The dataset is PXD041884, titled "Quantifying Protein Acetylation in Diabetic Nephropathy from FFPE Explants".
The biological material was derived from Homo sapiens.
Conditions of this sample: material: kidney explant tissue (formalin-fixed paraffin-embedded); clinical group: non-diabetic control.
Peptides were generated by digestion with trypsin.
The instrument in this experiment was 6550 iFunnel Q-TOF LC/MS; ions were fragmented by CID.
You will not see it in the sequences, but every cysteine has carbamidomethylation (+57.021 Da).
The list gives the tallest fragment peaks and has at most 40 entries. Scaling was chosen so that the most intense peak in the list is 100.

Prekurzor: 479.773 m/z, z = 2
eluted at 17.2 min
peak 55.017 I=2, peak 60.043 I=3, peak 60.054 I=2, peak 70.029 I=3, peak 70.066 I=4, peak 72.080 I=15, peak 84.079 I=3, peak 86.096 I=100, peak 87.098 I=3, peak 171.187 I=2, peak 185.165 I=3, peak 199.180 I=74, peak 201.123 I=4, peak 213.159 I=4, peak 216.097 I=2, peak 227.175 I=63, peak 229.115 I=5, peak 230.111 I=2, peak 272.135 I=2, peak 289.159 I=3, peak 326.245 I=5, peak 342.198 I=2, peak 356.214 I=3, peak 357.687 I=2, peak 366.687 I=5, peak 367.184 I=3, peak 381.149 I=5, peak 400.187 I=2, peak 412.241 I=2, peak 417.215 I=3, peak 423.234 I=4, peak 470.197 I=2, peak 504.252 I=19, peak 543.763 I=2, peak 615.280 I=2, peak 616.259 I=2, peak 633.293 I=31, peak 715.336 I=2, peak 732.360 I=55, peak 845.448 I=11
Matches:
- ILVESQNR (90%)
Backbone bonds with an ion: 6 of 7
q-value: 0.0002
Protein's organism: Homo sapiens
Measured neutral mass: 957.531 Da
Order not shown by the fragments: N7-R8
Explained peaks: 289.159 [y2 +NR] | 417.215 [y3 +Q] | 504.252 [y4 +S] | 633.293 [y5 +E] | 732.360 [y6 +V] | 366.687 [y6²⁺] | 845.448 [y7 +L] | 423.234 [y7²⁺] | 227.175 [b2 +IL] | 326.245 [b3 +V] | 272.135 [y2-NH3] | 400.187 [y3-NH3] | 615.280 [y5-H2O] | 616.259 [y5-NH3] | 715.336 [y6-NH3] | 357.687 [y6-H2O²⁺] | 199.180 [a2] | 185.165 [int(LV-CO)] | 213.159 [int(LV)] | 216.097 [int(SQ)] | 60.043 [immonium S] | 72.080 [immonium V] | 86.096 [immonium L/I] | 87.098 [immonium L/I iso1]